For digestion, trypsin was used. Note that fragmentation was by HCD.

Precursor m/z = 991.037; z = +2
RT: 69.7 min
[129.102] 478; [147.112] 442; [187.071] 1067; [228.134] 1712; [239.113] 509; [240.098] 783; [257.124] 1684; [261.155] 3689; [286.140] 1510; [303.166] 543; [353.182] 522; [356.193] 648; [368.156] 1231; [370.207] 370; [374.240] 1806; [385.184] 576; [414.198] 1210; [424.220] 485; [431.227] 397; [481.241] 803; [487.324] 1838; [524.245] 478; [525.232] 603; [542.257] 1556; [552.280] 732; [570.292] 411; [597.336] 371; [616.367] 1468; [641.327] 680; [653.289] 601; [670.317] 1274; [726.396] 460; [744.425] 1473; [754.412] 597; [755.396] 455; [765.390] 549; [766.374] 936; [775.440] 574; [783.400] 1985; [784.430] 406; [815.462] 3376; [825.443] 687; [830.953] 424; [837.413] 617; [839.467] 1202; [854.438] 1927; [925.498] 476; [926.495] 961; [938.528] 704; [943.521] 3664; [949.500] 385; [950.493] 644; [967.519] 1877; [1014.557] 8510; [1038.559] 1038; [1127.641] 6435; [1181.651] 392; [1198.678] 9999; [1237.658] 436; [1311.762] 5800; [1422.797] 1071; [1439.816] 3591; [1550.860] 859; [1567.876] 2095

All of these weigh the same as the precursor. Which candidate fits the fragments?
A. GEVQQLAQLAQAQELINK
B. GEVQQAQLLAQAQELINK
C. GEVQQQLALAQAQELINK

C, sequence GEVQQQLALAQAQELINK. For the b and y ions, the match counts are 21 for A, 21 for B and 24 for C.

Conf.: near certain
Marked peaks: 129.10 [y1-H2O]; 147.11 [y1]; 187.07 [b2]; 228.13 [int(VQ)]; 257.12 [int(QQ)]; 261.16 [y2]; 286.14 [b3]; 356.19 [int(VQQ)]; 370.21 [int(QQL)]; 374.24 [y3]; 385.18 [int(QQQ)]; 414.20 [b4]; 487.32 [y4]; 524.25 [b5-H2O]; 525.23 [b5-NH3]; 542.26 [b5]; 616.37 [y5]; 653.29 [b6-NH3]; 670.32 [b6]; 744.43 [y6]; 765.39 [b7-H2O]; 766.37 [b7-NH3]; 775.44 [y14-H2O²⁺]; 783.40 [b7]; 815.46 [y7]; 837.41 [b8-NH3]; 839.47 [y15-H2O²⁺]; 854.44 [b8]; 926.50 [y8-NH3]; 943.52 [y8]; 950.49 [b9-NH3]; 967.52 [b9]; 1014.56 [y9]; 1038.56 [b10]; 1127.64 [y10]; 1181.65 [y11-NH3]; 1198.68 [y11]; 1237.66 [b12]; 1311.76 [y12]; 1422.80 [y13-NH3]; 1439.82 [y13]; 1550.86 [y14-NH3]; 1567.88 [y14]